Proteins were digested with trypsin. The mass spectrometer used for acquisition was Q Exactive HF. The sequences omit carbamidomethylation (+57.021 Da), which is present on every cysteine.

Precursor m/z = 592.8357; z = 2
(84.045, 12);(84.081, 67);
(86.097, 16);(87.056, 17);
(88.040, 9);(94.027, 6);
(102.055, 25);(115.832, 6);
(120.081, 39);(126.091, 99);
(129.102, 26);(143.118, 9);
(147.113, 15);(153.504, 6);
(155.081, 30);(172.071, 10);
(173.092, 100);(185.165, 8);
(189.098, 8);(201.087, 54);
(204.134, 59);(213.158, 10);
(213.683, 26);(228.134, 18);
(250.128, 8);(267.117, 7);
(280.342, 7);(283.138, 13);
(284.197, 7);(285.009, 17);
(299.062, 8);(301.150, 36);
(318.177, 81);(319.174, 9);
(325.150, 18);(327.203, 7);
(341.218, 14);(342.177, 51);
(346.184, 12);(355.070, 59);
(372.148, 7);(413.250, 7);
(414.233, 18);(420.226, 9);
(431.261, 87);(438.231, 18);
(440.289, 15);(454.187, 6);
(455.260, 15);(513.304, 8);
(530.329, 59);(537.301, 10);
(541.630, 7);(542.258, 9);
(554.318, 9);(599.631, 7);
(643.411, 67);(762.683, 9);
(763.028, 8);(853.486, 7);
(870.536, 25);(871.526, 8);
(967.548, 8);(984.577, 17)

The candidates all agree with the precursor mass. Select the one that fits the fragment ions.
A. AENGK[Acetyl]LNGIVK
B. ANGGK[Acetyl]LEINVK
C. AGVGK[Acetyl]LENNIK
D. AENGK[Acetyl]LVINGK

AENGK[Acetyl]LVINGK, option D. Match counts for b and y ions: 8 for A, 1 for B, 3 for C and 11 for D.

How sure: almost certain
Fragment assignments: 84.045 = imm E-H2O, 84.081 = imm K-NH3, 86.097 = imm L/I, 87.056 = imm N, 102.055 = imm E, 126.091 = imm K(ac)-NH3, 129.102 = y1-H2O, 143.118 = imm K(ac), 147.113 = y1, 172.071 = NG internal, 173.092 = a2, 185.165 = LV-CO internal, 201.087 = b2, 204.134 = y2, 213.158 = LV internal, 228.134 = GK[Acetyl] internal, 284.197 = K[Acetyl]L internal, 301.150 = y3-NH3, 318.177 = y3, 327.203 = VIN internal, 341.218 = GK[Acetyl]L internal, 342.177 = NGK[Acetyl] internal, 372.148 = b4, 413.250 = y4-H2O, 414.233 = y4-NH3, 431.261 = y4, 440.289 = GK[Acetyl]LV internal, 455.260 = NGK[Acetyl]L internal, 513.304 = y5-NH3, 530.329 = y5, 542.258 = b5, 643.411 = y6, 870.536 = y8, 967.548 = y9-NH3, 984.577 = y9